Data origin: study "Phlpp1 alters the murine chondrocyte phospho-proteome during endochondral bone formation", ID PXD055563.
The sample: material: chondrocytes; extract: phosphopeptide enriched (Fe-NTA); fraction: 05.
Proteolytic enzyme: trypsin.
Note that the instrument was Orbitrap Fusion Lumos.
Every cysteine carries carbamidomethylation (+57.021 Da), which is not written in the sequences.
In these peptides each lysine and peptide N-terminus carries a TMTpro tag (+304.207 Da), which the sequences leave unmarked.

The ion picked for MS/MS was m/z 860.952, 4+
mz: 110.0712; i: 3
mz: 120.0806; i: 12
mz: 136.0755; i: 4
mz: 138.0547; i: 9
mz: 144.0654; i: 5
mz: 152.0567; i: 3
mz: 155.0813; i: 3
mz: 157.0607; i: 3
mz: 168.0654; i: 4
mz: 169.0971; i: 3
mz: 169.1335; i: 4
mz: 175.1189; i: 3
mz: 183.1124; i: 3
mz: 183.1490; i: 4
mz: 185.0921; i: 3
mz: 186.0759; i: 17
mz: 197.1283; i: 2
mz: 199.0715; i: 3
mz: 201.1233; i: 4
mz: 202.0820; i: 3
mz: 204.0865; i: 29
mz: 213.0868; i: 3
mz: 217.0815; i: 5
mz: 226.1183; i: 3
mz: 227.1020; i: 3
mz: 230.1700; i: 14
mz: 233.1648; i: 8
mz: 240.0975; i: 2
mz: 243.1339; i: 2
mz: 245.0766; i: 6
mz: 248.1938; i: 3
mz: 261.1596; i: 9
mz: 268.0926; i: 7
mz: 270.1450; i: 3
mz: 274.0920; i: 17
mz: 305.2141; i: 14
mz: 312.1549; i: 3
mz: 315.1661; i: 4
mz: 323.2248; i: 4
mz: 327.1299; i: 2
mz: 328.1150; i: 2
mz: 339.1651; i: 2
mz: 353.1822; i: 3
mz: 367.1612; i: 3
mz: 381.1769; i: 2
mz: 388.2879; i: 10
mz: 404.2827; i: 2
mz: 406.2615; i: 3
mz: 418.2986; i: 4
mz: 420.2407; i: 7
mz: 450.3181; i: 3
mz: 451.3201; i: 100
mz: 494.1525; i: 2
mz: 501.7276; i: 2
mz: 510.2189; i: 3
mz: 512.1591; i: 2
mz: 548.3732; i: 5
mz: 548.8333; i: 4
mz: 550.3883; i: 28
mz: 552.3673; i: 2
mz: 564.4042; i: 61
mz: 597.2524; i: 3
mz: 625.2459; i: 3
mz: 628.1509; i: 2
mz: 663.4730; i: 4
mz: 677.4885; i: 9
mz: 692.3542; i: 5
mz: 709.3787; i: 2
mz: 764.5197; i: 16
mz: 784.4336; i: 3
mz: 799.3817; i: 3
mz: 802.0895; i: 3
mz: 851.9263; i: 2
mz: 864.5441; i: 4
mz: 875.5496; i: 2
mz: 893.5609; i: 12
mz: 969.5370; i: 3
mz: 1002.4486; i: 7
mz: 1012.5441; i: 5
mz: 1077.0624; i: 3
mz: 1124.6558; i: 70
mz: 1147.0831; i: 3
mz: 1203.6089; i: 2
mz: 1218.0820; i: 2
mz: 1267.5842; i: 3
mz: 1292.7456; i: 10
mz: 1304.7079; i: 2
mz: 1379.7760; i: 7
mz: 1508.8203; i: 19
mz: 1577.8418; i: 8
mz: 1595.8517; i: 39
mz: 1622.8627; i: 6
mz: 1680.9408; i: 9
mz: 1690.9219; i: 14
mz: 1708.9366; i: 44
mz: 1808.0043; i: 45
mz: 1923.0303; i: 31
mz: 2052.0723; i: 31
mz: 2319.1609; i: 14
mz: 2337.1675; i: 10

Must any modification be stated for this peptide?
Yes, it has phosphorylation on S16.

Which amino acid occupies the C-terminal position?
Lysine (K)

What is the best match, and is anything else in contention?
DSGQKPASESLVDETS(ph)DIESLLK [90%]; or DSGQKPASESLVDET(ph)SDIESLLK [10%]

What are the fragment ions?
internal-PA (169.0971); internal-SL-H2O (183.1124); internal-SE-H2O (199.0715); internal-SL (201.1233); internal-SE (217.0815); internal-IE (243.1339); internal-DE (245.0766); tag ion (305.2141); b1 (420.2407); y1 (451.3201); y2 (564.4042); y3 (677.4885); b4 (692.3542); y4 (764.5197); y5-H2O (875.5496); y5 (893.5609); b15++ (1077.0624); b5 (1124.6558); b17++ (1218.0820); b7 (1292.7456); b8 (1379.7760); b9 (1508.8203); b10-H2O (1577.8418); b10 (1595.8517); a11 (1680.9408); b11-H2O (1690.9219); b11 (1708.9366); b12 (1808.0043); b13 (1923.0303); b14 (2052.0723); b17-H3PO4 (2337.1675)

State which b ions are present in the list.
b1, b4, b5, b7, b8, b9, b10, b11, b12, b13, b14, b15 and b17.

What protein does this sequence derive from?
MKIAA0187 protein (Bms1, Q6ZQH0), residues 630 to 652.

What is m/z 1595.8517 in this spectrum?
That peak, m/z 1595.8517, is b10: the first 10 residues (DSGQKPASES), charge 1+.